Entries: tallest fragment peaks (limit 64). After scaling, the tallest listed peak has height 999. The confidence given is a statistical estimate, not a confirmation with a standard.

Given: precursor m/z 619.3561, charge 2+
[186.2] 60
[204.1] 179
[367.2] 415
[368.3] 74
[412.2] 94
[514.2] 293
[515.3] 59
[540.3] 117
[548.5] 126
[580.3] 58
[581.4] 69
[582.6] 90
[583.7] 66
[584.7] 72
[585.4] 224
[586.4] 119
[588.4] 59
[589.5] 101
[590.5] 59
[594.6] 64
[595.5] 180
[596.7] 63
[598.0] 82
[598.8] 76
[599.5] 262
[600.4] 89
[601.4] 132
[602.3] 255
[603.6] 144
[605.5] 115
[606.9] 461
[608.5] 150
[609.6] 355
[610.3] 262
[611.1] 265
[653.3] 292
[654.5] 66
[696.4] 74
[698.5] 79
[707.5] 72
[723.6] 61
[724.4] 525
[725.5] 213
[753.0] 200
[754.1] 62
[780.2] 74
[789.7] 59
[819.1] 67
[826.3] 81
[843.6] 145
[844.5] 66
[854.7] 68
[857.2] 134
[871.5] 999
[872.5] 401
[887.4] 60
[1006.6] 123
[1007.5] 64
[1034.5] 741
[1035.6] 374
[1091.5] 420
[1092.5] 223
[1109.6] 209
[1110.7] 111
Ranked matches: {"AALRQIAFYGK": "firm"}
Chemical formula: C58H92N16O14
Monoisotopic mass: 1236.6979 Da
Mass error: -0.2 ppm
Intensity explained: 54%
Bonds covered: 8 of 10
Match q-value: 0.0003
Stretches of unproven order: L3-R4
Peaks accounted for: 204.1: y2, 367.2: y3, 514.2: y4, 698.5: y6, 826.3: y7, 548.5: y9(2+), 412.2: b4, 540.3: b5, 653.3: b6, 724.4: b7, 871.5: b8, 1034.5: b9, 1091.5: b10, 186.2: y2-18, 707.5: b7-17, 696.4: a7, 1006.6: a9, 368.3: y3+i, 515.3: y4+i, 654.5: b6+i, 725.5: b7+i, 872.5: b8+i, 1035.6: b9+i, 1092.5: b10+i

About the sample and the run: Peptides were generated by digestion with trypsin. Run on LTQ Orbitrap, fragmented with CID. Fragments were measured at unit resolution, so match them within 0.5 m/z.